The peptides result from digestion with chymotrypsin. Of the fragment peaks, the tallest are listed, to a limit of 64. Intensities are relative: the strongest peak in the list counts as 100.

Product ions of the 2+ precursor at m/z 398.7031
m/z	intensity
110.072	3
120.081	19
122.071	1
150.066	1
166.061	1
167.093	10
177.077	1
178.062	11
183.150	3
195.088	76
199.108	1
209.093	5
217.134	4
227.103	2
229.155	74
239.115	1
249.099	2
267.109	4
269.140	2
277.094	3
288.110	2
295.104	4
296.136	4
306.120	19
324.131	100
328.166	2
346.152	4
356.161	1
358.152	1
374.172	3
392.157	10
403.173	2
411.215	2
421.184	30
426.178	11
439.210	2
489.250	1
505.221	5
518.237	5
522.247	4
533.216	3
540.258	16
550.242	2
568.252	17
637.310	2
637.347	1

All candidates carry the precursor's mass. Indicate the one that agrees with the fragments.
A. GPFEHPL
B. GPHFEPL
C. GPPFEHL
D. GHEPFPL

Option D. Tally of matched b and y ions: 2 for A, 3 for B, 0 for C and 5 for D.

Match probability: 95%
Peak assignments:
229.16 y2
195.09 b2
324.13 b3
421.18 b4
568.25 b5
177.08 b2-H2O
306.12 b3-H2O
403.17 b4-H2O
550.24 b5-H2O
167.09 a2
296.14 a3
540.26 a5
199.11 EP-CO internal
209.09 EP-H2O internal
227.10 EP internal
239.12 HE-CO internal
249.10 HE-H2O internal
267.11 HE internal
356.16 EPF-H2O internal
374.17 EPF internal
110.07 H immonium
120.08 F immonium